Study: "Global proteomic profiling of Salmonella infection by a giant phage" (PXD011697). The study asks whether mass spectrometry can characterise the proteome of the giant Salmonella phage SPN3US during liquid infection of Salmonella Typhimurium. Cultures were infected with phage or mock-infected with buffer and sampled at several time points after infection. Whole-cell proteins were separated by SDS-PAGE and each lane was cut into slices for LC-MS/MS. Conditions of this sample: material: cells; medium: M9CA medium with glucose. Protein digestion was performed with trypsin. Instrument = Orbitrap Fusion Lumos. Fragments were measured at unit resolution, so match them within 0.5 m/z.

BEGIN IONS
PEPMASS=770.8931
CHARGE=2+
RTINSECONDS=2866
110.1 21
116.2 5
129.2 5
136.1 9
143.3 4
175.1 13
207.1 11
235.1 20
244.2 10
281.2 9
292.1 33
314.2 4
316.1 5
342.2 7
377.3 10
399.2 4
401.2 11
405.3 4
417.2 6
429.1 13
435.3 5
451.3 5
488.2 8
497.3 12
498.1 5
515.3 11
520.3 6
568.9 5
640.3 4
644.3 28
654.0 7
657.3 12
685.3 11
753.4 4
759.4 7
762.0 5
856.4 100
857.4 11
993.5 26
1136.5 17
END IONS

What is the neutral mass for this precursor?
The m/z less the proton mass (1.00728), all multiplied by 2, is 1539.772 Da.

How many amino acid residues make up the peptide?
Number of residues: 14.

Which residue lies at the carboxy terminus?
Arginine, R.

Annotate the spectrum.
175.1 (y1 +R) | 515.3 (y5) | 644.3 (y6 +E) | 759.4 (y7 +D) | 856.4 (y8 +P) | 429.1 (y8^2+) | 993.5 (y9 +H) | 1136.5 (y10 +E[Methyl]) | 568.9 (y10^2+) | 654.0 (y12^2+ +GI) | 235.1 (b2 +AY) | 292.1 (b3 +G) | 405.3 (b4 +I) | 685.3 (b6 +E[Methyl]H) | 342.2 (y3-NH3) | 488.2 (y9-H2O^2+) | 207.1 (a2) | 377.3 (a4) | 520.3 (a5) | 657.3 (a6) | 497.3 (y5-H2O or y9^2+) | 762.0 (precursor-H2O^2+) | 110.1 (imm(H)) | 136.1 (imm(Y)) | 857.4 (y8 iso1)

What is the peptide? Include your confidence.
1. AYGIE[Methyl]HPDEGVALR (probable)